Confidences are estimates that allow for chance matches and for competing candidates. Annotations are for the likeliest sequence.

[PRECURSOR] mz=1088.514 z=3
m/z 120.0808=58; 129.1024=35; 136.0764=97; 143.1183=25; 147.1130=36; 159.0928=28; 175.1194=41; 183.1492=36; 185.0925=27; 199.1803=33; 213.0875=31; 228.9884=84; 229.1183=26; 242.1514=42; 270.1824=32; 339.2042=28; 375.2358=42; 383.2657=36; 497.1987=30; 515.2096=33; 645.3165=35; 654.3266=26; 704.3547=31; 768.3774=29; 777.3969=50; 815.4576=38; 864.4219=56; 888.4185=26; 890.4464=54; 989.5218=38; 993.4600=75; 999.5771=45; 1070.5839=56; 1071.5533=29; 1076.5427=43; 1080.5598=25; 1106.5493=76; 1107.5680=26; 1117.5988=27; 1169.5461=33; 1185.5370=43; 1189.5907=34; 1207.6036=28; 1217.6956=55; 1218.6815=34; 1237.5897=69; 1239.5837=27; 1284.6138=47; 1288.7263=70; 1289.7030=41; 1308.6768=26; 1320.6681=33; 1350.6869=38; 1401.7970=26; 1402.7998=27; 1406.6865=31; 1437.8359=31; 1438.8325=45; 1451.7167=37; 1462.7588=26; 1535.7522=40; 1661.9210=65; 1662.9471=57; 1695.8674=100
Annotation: 147.1130 [y1], 704.3547 [y6], 890.4464 [y7], 989.5218 [y8], 1076.5427 [y9], 1207.6036 [y10], 1320.6681 [y11], 1185.5370 [b11], 1284.6138 [b12], 129.1024 [y1-18], 1189.5907 [y10-18], 159.0928 [W immonium]
Assignment: DGSSHQVM[Oxidation]DVLVGDETGSILMSVWDSNIQK
Est. probability: 90%
Matched intensity: 17%; Bonds covered: 9 of 29; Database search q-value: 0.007; Residues whose order the peaks leave open: D1-L11, G13-I19, D25-Q29

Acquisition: Conditions of this sample: organism: Metallosphaera javensis; material: whole cells; treatment: none (host monoculture). Digested with trypsin. Acquired on Orbitrap Exploris 480 with HCD.